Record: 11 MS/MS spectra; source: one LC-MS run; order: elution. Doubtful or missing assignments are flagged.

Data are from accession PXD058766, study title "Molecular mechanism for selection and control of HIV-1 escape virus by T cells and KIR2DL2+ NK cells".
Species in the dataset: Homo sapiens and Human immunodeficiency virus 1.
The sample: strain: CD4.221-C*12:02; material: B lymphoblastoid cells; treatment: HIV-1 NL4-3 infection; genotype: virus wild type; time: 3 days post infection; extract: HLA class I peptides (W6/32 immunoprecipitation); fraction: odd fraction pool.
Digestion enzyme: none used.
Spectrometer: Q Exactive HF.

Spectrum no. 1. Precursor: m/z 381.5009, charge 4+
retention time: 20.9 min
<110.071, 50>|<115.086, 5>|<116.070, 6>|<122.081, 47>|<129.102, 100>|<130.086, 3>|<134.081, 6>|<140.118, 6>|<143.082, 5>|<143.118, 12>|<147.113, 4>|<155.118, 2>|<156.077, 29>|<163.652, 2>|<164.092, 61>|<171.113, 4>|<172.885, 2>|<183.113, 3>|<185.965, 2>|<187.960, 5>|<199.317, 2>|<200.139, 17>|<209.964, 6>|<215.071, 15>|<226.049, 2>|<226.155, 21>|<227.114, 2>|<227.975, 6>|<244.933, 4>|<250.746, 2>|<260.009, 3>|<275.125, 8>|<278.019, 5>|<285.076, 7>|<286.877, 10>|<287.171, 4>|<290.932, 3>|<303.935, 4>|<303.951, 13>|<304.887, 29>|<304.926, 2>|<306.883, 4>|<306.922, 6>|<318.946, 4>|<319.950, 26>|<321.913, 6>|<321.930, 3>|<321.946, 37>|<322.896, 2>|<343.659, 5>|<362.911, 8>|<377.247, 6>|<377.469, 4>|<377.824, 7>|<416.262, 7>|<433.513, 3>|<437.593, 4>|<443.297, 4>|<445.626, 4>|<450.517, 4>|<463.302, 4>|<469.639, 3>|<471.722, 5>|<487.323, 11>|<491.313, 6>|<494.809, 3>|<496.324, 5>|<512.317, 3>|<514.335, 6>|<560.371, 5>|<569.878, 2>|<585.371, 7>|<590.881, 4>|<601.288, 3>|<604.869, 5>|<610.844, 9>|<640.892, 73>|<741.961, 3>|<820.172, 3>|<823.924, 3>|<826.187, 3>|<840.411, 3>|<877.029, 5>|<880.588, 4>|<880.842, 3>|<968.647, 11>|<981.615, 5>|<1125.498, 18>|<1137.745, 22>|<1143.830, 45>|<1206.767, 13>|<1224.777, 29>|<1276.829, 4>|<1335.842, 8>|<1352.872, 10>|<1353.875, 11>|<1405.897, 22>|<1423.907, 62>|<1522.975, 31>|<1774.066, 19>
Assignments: 129.10 = y(1)-H2O, 1423.91 = y(14), 1522.98 = parent, 1224.78 = y(12), 1405.90 = y(14)-H2O, 1137.75 = y(11), 226.16 = y(2)-H2O, 1206.77 = y(12)-H2O, 143.12 = a(2), 1353.88 = y(13) iso1, 1352.87 = y(13), 1335.84 = y(13)-NH3, 585.37 = y(6), 514.34 = y(5), 377.25 = parent-NH3 4+, 496.32 = b(10)-H2O 2+, 171.11 = b(2), 147.11 = y(1), 443.30 = y(4), 130.09 = y(1)-NH3
Candidate: VAKSPKKAKAAAKPK (98%)

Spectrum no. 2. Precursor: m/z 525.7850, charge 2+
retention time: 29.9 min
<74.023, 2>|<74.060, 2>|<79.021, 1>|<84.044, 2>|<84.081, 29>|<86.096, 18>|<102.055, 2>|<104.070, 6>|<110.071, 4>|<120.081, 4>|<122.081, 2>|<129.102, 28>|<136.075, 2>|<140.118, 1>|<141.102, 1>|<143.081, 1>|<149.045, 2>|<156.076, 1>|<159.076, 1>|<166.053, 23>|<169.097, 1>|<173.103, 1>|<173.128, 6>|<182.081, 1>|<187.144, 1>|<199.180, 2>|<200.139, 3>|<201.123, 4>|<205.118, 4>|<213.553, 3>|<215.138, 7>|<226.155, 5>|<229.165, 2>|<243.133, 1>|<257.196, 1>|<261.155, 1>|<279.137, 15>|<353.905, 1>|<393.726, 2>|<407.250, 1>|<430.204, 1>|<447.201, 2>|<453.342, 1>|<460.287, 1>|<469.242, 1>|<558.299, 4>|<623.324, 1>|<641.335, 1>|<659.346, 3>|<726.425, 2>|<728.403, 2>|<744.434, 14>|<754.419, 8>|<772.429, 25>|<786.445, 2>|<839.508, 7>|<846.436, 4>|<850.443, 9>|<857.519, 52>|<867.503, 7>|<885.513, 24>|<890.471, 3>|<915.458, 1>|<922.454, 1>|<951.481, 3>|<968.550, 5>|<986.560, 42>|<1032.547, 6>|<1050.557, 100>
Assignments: 1050.56 = parent, 857.52 = a(8), 84.08 = immonium K-NH3, 772.43 = b(7), 885.51 = b(8), 166.05 = y(1), 86.10 = immonium L/I, 279.14 = y(2), 744.43 = a(7), 754.42 = b(7)-H2O, 215.14 = y(2)-CH4SO, 867.50 = b(8)-H2O, 558.30 = b(5), 659.35 = b(6), 102.06 = y(1)-CH4SO, 74.06 = immonium T, 430.20 = b(4), 159.08 = b(2), 641.34 = b(6)-H2O
Candidate: ASRDKTIIM[Oxidation] (95%)

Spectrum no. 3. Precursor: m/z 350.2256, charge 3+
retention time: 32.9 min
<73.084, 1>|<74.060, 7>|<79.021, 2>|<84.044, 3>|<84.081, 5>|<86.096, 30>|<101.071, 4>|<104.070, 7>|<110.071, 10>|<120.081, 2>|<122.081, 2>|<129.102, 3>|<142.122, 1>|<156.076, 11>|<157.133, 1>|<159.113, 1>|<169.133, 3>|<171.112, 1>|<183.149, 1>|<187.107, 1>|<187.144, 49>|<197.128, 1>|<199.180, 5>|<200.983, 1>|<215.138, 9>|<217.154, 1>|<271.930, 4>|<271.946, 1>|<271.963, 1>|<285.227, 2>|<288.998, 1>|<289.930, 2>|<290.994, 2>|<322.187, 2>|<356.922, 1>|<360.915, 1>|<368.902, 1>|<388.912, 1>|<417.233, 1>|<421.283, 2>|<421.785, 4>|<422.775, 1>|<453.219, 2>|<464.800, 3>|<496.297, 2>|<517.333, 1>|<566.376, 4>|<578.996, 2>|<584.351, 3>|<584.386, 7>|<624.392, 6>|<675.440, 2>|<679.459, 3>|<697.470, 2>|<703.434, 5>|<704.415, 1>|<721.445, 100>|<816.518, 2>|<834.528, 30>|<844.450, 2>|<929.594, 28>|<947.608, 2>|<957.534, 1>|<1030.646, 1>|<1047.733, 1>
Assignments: 721.45 = y(6), 187.14 = a(2), 834.53 = y(7), 86.10 = immonium L/I, 156.08 = y(1), 110.07 = immonium H, 215.14 = b(2), 74.06 = a(1), 624.39 = y(5), 84.08 = immonium K-NH3, 566.38 = int PKRIA, 322.19 = y(3)-H2O, 496.30 = y(4), 947.61 = y(8), 704.42 = y(6)-NH3, 197.13 = b(2)-H2O
Candidate: TIIPKRIAH (98%)

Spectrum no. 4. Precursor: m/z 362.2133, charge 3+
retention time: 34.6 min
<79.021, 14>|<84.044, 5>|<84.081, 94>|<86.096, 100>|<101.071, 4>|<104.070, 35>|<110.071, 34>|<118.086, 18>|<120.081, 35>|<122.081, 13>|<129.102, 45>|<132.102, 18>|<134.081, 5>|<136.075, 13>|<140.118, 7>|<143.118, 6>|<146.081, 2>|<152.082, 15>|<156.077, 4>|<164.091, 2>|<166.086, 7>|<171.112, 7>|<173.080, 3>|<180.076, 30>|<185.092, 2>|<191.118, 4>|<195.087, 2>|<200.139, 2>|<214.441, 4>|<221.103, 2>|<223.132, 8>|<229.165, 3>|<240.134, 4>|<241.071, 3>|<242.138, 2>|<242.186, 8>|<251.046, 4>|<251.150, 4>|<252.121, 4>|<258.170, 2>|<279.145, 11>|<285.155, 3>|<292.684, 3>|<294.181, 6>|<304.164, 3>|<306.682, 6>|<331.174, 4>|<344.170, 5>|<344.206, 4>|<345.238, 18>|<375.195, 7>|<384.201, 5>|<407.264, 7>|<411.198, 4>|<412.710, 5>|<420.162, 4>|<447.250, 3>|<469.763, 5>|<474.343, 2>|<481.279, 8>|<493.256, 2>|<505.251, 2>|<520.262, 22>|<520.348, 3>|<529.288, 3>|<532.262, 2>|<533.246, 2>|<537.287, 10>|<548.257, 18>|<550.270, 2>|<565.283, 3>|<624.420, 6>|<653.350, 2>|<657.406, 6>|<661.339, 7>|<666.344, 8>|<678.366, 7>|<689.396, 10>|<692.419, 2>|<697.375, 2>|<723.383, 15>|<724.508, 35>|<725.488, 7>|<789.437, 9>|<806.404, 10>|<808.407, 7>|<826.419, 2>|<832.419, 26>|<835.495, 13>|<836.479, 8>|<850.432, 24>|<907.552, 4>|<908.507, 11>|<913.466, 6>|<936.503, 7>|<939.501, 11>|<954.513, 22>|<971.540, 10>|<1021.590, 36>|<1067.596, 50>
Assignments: 86.10 = immonium L/I, 84.08 = immonium K-NH3, 120.08 = b(2)-H2O 2+, 110.07 = immonium H, 132.10 = y(1), 548.26 = b(5)-NH3, 939.50 = y(8)-NH3, 537.29 = a(5), 789.44 = b(7)-NH3, 936.50 = b(8)-NH3, 407.26 = y(3), 678.37 = b(6), 661.34 = b(6)-NH3, 657.41 = y(5), 84.04 = immonium Q-NH3, 240.13 = b(2)-NH3, 101.07 = immonium Q, 411.20 = b(4)-NH3, 331.17 = b(6)-NH3 2+, 229.17 = a(2), 520.35 = y(4), 565.28 = b(5)
Candidate: KQNGHIKFL (90%)

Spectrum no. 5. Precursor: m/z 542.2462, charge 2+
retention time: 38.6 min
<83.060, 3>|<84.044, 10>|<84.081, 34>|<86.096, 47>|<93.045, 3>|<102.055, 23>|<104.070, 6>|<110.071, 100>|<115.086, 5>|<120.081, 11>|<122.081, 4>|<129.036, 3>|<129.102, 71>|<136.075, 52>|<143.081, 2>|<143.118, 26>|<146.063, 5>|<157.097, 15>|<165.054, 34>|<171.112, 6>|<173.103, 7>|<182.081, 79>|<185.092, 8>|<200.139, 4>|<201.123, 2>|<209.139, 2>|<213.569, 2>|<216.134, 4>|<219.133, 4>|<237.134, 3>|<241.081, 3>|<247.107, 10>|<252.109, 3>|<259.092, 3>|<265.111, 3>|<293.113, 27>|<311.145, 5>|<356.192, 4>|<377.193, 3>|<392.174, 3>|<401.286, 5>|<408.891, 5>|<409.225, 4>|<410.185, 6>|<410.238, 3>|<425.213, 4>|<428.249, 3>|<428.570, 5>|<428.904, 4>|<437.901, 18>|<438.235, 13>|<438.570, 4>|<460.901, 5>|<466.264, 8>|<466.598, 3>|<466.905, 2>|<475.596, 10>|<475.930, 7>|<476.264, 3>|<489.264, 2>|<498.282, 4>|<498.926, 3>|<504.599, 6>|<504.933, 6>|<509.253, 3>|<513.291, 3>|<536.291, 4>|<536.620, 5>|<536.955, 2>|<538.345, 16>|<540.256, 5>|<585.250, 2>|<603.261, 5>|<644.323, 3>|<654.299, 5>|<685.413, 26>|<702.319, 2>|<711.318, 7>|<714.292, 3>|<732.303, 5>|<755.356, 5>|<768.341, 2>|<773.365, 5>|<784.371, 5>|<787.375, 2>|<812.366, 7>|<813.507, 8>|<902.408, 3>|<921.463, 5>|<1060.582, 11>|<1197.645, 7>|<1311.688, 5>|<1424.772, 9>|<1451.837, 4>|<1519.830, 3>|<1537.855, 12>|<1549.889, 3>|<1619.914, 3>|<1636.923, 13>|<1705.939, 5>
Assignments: 182.08 = y(1), 136.08 = immonium Y, 84.08 = immonium K-NH3, 293.11 = y(2)-H2O, 102.06 = a(1), 84.04 = immonium E-H2O, 711.32 = y(6), 603.26 = b(5), 755.36 = b(7)-H2O, 773.37 = b(7), 902.41 = b(8), 585.25 = b(5)-H2O
Candidate: EKDTEVAEY (90%)

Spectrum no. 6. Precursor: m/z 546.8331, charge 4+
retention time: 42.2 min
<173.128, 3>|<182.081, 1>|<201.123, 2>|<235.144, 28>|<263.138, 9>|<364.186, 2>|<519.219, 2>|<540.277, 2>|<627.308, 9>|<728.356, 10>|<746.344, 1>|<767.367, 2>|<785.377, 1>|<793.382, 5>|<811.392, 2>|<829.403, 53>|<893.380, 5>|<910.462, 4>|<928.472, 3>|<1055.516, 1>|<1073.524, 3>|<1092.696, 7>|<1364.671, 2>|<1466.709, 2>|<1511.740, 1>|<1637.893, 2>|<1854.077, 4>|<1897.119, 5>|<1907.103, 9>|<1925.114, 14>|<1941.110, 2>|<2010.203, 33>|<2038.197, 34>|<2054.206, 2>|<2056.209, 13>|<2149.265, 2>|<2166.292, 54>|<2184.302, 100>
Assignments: none made
Candidate: not identified
Seems to contain ions of: YVTTSTRTY (2+), giving 182.08 = y(1), 263.14 = b(2), 364.19 = b(3), 540.28 = y(4), 627.31 = y(5), 728.36 = y(6), 829.40 = y(7), 910.46 = b(8), 928.47 = y(8)

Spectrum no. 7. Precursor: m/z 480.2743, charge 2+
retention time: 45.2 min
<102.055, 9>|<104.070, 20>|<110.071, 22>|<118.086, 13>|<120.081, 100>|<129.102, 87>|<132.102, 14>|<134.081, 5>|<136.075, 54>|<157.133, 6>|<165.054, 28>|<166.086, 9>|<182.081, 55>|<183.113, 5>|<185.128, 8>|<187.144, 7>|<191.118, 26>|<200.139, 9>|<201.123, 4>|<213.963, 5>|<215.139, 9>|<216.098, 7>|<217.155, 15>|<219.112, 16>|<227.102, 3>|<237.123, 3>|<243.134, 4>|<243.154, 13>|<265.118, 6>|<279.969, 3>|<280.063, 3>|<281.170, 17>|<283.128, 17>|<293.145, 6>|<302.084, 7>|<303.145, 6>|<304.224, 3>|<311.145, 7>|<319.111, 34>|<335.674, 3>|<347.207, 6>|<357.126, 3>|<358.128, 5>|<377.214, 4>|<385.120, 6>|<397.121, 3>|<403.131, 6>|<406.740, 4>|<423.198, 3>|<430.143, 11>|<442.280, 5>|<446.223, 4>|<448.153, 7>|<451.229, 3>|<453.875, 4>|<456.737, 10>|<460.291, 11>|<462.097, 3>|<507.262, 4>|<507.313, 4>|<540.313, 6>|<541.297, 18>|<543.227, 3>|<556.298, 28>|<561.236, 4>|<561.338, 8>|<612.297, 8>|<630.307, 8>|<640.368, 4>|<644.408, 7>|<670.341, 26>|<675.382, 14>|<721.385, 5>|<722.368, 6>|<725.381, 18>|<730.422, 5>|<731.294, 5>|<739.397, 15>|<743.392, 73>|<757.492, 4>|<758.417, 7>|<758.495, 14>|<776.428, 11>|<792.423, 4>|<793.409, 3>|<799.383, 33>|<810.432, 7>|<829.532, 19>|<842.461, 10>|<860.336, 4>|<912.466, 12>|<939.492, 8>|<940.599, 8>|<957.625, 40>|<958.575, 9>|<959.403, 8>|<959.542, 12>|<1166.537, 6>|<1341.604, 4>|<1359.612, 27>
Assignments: 743.39 = b(7), 725.38 = b(7)-H2O, 217.16 = y(2), 118.09 = y(1), 959.54 = parent, 842.46 = b(8), 612.30 = b(6)-H2O, 630.31 = b(6), 446.22 = b(4)
Candidate: TTKDPSLVV (75%)

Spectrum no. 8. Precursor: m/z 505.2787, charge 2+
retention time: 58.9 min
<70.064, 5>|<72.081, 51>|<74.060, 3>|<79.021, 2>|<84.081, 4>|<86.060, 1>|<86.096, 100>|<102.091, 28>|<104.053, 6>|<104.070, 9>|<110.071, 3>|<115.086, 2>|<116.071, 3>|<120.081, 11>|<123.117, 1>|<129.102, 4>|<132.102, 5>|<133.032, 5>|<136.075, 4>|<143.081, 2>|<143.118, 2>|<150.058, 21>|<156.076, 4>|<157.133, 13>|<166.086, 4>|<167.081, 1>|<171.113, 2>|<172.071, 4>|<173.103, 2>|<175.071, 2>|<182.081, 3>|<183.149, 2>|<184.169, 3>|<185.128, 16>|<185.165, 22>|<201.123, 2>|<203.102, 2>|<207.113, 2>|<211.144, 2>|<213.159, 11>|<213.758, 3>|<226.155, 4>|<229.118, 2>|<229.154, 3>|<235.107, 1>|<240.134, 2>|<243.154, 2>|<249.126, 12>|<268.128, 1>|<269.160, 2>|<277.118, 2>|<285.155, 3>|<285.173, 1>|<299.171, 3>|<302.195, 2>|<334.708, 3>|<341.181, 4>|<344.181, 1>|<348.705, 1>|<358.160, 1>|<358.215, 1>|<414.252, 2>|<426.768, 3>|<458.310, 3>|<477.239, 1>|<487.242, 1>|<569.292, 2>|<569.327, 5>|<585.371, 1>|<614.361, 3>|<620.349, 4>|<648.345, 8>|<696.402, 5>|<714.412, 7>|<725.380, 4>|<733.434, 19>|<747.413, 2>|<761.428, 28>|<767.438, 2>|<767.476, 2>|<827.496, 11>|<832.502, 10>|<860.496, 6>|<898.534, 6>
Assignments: 86.10 = immonium L/I, 72.08 = immonium V, 761.43 = b(7), 185.17 = int LV-CO, 150.06 = y(1), 733.43 = a(7), 249.13 = y(2), 120.08 = immonium F, 213.16 = int LV, 832.50 = a(8), 648.35 = b(6), 104.05 = immonium M, 860.50 = b(8), 620.35 = a(6), 201.12 = int SI, 207.11 = a(2), 235.11 = b(2)
Candidate: FSRGSILVM (45%)

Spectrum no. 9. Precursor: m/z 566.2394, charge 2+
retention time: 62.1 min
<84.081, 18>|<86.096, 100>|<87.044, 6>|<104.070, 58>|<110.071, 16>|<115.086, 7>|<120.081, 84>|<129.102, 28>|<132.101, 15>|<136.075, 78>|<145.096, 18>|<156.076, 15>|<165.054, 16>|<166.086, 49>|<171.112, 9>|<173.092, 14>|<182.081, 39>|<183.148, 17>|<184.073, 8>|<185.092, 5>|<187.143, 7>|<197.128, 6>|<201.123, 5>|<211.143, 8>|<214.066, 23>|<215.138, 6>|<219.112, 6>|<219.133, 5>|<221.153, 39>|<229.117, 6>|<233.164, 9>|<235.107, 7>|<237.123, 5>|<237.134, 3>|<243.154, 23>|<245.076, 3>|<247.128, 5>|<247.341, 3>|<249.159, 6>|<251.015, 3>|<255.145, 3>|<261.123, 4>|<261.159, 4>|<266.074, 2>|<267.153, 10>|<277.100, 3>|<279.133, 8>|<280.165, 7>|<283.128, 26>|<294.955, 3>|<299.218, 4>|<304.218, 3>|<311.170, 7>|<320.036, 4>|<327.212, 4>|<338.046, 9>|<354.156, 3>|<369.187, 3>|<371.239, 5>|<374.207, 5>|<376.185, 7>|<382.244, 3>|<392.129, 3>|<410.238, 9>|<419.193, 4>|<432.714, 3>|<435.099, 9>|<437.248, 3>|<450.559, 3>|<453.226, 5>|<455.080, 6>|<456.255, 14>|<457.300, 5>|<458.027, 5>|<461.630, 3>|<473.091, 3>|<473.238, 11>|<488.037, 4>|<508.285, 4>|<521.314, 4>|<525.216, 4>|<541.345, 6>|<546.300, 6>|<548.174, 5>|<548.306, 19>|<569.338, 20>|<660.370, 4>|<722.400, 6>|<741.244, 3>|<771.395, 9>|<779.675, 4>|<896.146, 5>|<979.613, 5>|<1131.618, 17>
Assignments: none made
Candidate: no confident match

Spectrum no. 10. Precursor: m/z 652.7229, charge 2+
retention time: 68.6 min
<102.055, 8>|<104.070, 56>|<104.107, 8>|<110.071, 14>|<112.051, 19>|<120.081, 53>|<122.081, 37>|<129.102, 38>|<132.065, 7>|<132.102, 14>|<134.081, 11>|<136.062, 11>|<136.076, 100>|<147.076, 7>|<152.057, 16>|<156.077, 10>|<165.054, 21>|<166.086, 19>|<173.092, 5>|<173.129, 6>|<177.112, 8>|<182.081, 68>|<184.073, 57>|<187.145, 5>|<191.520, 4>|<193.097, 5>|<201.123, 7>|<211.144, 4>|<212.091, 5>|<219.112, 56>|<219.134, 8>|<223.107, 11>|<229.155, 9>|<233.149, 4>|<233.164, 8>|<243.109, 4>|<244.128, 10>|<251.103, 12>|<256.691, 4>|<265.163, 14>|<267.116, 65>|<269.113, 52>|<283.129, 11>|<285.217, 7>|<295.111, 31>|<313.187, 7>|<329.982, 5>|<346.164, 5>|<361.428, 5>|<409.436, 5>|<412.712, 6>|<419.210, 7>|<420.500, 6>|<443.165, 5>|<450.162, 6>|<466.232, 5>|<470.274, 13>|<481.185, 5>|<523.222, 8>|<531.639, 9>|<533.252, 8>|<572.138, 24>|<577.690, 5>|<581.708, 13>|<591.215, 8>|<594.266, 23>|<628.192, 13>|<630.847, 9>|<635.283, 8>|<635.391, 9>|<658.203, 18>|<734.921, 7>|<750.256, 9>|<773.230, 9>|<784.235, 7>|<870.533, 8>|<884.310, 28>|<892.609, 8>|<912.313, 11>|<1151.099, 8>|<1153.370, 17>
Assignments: none made
Candidate: no reliable match

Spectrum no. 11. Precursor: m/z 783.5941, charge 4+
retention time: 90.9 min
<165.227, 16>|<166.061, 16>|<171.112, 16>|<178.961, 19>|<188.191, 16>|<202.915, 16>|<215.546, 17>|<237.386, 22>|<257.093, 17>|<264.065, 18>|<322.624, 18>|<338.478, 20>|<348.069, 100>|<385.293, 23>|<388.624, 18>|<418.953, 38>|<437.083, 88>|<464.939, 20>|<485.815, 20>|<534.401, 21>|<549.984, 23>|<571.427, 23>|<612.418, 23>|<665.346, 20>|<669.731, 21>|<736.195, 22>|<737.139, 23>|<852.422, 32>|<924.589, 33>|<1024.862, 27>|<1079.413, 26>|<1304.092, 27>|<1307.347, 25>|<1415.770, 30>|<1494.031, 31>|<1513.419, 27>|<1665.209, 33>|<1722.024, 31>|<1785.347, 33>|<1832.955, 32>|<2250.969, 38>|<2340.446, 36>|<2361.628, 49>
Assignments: none made
Candidate: no confident match